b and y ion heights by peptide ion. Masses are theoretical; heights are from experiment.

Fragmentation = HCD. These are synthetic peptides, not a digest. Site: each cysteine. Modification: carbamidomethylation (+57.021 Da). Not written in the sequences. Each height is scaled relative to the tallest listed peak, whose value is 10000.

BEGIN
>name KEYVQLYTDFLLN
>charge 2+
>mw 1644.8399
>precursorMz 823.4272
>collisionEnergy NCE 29
ProductMz;Height;annotation
133.061;6201;y1
246.145;10000;y2
258.145;600;b2
359.229;900;y3
381.213;100;b6(2+)
421.208;700;b3
462.745;900;b7(2+)
506.297;300;y4
513.269;500;b8(2+)
520.277;2200;b4
570.782;2700;b9(2+)
644.316;2400;b10(2+)
648.335;2200;b5
700.858;1200;b11(2+)
722.372;400;y6
757.401;300;b12(2+)
761.419;3899;b6
885.435;500;y7
924.483;2900;b7
998.519;100;y8
1025.530;1000;b8
1126.578;200;y9
1140.557;5298;b9
1287.626;7002;b10
1400.710;4299;b11
1513.794;300;b12
END

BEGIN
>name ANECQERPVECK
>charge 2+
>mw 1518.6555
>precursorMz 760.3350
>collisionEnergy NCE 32
ProductMz;Height;annotation
147.113;2500;y1
186.087;3899;b2
307.143;10000;y2
315.130;2600;b3
436.186;2500;y3
475.161;700;b4
603.274;2400;y9(2+)
607.267;600;b10(2+)
632.307;3401;y5
667.795;4399;y10(2+)
724.816;3201;y11(2+)
732.262;400;b6
788.408;3000;y6
888.363;3899;b7
917.451;2900;y7
1045.510;2400;y8
1084.484;3000;b9
1205.540;3000;y9
1213.527;7900;b10
1334.583;1801;y10
1373.557;1400;b11
END

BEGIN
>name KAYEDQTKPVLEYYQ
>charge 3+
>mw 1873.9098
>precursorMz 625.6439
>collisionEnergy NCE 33
ProductMz;Height;annotation
147.076;10000;y1
200.139;300;b2
310.140;2700;y2
363.203;300;b3
492.245;300;b4
580.801;300;b10(2+)
607.272;600;b5
637.343;300;b11(2+)
701.864;800;b12(2+)
735.331;300;b6
783.396;500;b13(2+)
836.378;600;b7
964.473;500;b8
1160.595;100;b10
END

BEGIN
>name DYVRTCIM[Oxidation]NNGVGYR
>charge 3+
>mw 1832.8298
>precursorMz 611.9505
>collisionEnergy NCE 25
ProductMz;Height;annotation
279.098;3889;b2
390.193;555;y7(2+)
395.204;5557;y3
398.176;1111;b6(2+)
454.718;555;b7(2+)
463.711;1111;y8(2+)
494.272;1666;y4
528.236;2778;b8(2+)
534.267;1666;b4
551.294;7222;y5
585.258;1666;b9(2+)
600.268;2222;y10(2+)
635.315;555;b5
642.279;2222;b10(2+)
665.337;2778;y6
670.790;2222;b11(2+)
728.843;6113;y12(2+)
778.377;10000;y13(2+)
779.379;6113;y7
795.345;3889;b6
908.429;4443;b7
926.415;1666;y8
1055.465;1666;b8
END

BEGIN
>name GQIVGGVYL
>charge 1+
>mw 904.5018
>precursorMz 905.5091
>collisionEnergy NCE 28
ProductMz;Height;annotation
186.087;5200;b2
295.165;3701;y2
299.171;10000;b3
394.234;300;y3
398.240;2800;b4
451.255;200;y4
455.261;1200;b5
508.277;700;y5
512.283;4299;b6
607.345;1801;y6
611.351;6499;b7
720.429;500;y7
774.414;2400;b8
END

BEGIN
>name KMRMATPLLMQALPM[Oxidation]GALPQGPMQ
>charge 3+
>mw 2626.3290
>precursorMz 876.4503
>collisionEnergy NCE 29
ProductMz;Height;annotation
147.076;10000;y1
278.117;800;y2
375.170;3601;y3
432.191;4800;y4
465.257;1067;b8(2+)
521.799;2534;b9(2+)
587.319;1067;b10(2+)
651.348;1866;b11(2+)
657.302;8936;y6
686.867;5601;b12(2+)
719.369;1466;b6
743.409;3733;b13(2+)
770.387;1333;y7
893.964;933;b16(2+)
929.482;4133;b17(2+)
986.024;7065;b18(2+)
1042.590;1333;b9
1098.580;1466;b20(2+)
1127.091;4268;b21(2+)
1142.533;3333;y11
1173.630;800;b10
1241.137;1333;b23(2+)
1301.689;933;b11
1485.810;3467;b13
END

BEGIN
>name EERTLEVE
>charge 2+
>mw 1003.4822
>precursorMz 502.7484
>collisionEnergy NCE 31
ProductMz;Height;annotation
148.060;6201;y1
247.129;2800;y2
259.092;300;b2
315.166;100;b5(2+)
379.688;400;b6(2+)
516.241;200;b4
629.325;1600;b5
746.404;200;y6
758.368;10000;b6
857.436;3301;b7
END

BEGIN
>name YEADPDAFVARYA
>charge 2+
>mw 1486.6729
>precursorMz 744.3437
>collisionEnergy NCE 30
ProductMz;Height;annotation
253.118;300;y2
293.113;7100;b2
364.150;1400;b3
409.219;500;y3
479.177;1400;b4
480.257;1300;y4
505.259;1801;y9(2+)
576.230;100;b5
579.325;1400;y5
726.393;1700;y6
762.294;100;b7
797.430;2600;y7
912.457;900;y8
1009.510;10000;y9
1124.537;1500;y10
1195.574;2800;y11
1324.617;200;y12
END

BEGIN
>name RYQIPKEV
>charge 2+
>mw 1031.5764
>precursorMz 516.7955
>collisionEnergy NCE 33
ProductMz;Height;annotation
118.086;600;y1
247.129;300;y2
320.172;300;b2
375.224;500;y3
448.230;2700;b3
458.256;5200;b7(2+)
472.277;1500;y4
561.314;10000;b4
658.367;500;b5
786.462;3501;b6
915.505;400;b7
END

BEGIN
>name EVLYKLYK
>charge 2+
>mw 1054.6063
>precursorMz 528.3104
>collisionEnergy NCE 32
ProductMz;Height;annotation
147.113;4299;y1
229.118;5801;b2
310.176;4800;y2
342.202;1000;b3
357.713;900;y5(2+)
414.255;3899;y6(2+)
423.260;5098;y3
463.789;1400;y7(2+)
505.266;400;b4
551.355;5498;y4
714.419;10000;y5
746.445;700;b6
827.503;9800;y6
909.508;600;b7
926.571;500;y7
END

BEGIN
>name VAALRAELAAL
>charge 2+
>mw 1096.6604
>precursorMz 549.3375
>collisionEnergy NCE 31
ProductMz;Height;annotation
132.102;3799;y1
171.113;1600;b2
203.139;4700;y2
242.150;600;b3
274.176;600;y3
356.211;700;b7(2+)
387.260;100;y4
412.753;2500;b8(2+)
448.272;2000;b9(2+)
483.790;400;b10(2+)
511.335;300;b5
516.303;200;y5
582.372;200;b6
587.340;200;y6
711.415;2200;b7
743.441;300;y7
824.499;4299;b8
856.525;500;y8
895.536;10000;b9
927.562;2100;y9
966.573;6001;b10
998.599;900;y10
END